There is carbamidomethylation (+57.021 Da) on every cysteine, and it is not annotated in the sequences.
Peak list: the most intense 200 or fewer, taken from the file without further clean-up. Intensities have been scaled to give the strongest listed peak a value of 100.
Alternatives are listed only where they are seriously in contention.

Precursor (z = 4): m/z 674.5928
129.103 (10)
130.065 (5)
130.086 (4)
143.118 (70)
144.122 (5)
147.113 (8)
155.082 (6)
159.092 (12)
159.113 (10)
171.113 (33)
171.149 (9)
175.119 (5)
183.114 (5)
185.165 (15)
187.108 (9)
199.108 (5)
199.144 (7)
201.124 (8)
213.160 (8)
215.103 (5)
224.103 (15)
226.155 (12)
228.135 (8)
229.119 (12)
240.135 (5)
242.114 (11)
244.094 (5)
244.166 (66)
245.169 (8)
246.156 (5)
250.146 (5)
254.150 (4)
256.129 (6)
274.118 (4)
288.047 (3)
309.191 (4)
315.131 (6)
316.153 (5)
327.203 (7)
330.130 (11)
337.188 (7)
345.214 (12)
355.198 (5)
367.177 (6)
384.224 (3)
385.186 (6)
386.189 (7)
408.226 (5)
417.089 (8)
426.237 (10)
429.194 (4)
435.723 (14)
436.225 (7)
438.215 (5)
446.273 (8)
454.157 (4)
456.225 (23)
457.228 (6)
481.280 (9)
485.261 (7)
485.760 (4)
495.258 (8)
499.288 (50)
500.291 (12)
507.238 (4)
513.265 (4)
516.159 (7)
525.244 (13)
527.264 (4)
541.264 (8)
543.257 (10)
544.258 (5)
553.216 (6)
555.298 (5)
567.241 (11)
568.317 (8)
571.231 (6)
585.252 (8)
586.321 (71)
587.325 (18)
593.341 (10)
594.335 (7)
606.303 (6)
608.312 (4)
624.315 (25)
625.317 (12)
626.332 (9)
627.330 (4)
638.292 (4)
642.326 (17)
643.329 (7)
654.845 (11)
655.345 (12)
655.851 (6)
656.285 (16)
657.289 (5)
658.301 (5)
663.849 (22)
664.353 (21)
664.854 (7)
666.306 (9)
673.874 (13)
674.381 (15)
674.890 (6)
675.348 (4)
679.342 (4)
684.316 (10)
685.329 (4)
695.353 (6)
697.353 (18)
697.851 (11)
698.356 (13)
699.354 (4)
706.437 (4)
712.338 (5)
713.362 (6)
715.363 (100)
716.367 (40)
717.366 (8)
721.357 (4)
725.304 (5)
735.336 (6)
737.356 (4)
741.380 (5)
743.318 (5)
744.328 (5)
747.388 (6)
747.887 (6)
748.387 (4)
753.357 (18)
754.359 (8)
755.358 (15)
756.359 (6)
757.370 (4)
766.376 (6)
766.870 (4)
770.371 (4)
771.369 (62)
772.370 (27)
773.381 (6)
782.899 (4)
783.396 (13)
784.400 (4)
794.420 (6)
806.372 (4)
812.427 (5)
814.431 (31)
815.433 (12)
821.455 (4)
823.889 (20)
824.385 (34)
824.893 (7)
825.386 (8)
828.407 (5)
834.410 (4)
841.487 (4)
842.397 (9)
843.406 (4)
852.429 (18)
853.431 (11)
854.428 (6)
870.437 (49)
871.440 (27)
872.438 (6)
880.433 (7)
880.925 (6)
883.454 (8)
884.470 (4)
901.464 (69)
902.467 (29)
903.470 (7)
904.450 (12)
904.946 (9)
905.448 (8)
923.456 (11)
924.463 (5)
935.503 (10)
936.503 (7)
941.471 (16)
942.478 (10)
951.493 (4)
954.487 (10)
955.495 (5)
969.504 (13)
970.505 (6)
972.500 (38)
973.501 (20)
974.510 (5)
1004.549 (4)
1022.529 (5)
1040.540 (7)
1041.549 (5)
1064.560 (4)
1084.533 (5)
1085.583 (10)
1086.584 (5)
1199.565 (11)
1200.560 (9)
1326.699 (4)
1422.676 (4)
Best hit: AVPTWASVQ(deam)VVDDPGSLASVESPGTPK (confidence 99%)
Chemical formula: C119H187N29O42
Bonds covered: 19 of 26
Protein match: Mitotic interactor and substrate of PLK1 (MISP, Q8IVT2)
Taxon: Homo sapiens
Measured neutral mass: 2694.342 Da
Fragment ions: 129.103 (y1-H2O), 130.086 (y1-NH3), 143.118 (a2), 144.122 (a2 M+1), 147.113 (y1), 155.082 (int. PG), 159.092 (imm(W)), 159.113 (int. SV-CO), 171.113 (b2), 171.149 (int. VV-CO), 183.114 (int. SL-H2O), 187.108 (int. SV), 199.108 (int. PT), 199.144 (int. VV), 201.124 (int. SL), 215.103 (int. VD), 224.103 (int. PGS-H2O), 226.155 (y2-H2O), 229.119 (int. VQ(deam)), 242.114 (int. PGS), 244.166 (y2), 245.169 (y2 M+1), 250.146 (y5 2+), 256.129 (int. PGT), 316.153 (int. SVQ(deam)), 327.203 (y3-H2O), 330.130 (int. VDD), 345.214 (y3), 355.198 (int. PGSL), 367.177 (int. PTW-H2O), 384.224 (y4-H2O), 385.186 (int. PTW), 426.237 (int. PGSLA), 456.225 (int. PTWA), 457.228 (int. PTWA M+1), 481.280 (y5-H2O), 499.288 (y5), 500.291 (y5 M+1), 513.265 (int. PGSLAS), 543.257 (int. PTWAS), 544.258 (int. PTWAS M+1), 555.298 (b5), 586.321 (y6), 587.325 (y6 M+1), 626.332 (b6), 627.330 (b6 M+1), 642.326 (int. PTWASV), 643.329 (int. PTWASV M+1), 654.845 (y14-H2O 2+), 655.345 (y14-H2O 2+ M+1), 655.851 (y14-H2O 2+ M+2), 663.849 (y14 2+), 664.353 (y14 2+ M+1), 664.854 (y14 2+ M+2), 695.353 (b7-H2O), 697.353 (y7-H2O), 698.356 (y7-H2O M+1), 699.354 (y7-H2O M+2), 713.362 (b7), 715.363 (y7), 716.367 (y7 M+1), 717.366 (y7 M+2), 721.357 (y15 2+), 794.420 (b8-H2O), 812.427 (b8), 814.431 (y8), 815.433 (y8 M+1), 828.407 (y17 2+), 883.454 (y9-H2O), 901.464 (y9), 902.467 (y9 M+1), 903.470 (y9 M+2), 923.456 (b9-H2O), 924.463 (b9-H2O M+1), 941.471 (b9), 942.478 (b9 M+1), 954.487 (y10-H2O), 955.495 (y10-H2O M+1), 972.500 (y10), 973.501 (y10 M+1), 974.510 (y10 M+2), 1022.529 (b10-H2O), 1040.540 (b10), 1041.549 (b10 M+1), 1085.583 (y11), 1086.584 (y11 M+1), 1326.699 (y14)

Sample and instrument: The origin of the sample is Homo sapiens. The proteins underwent trypsin digestion. Ions fragmented via HCD.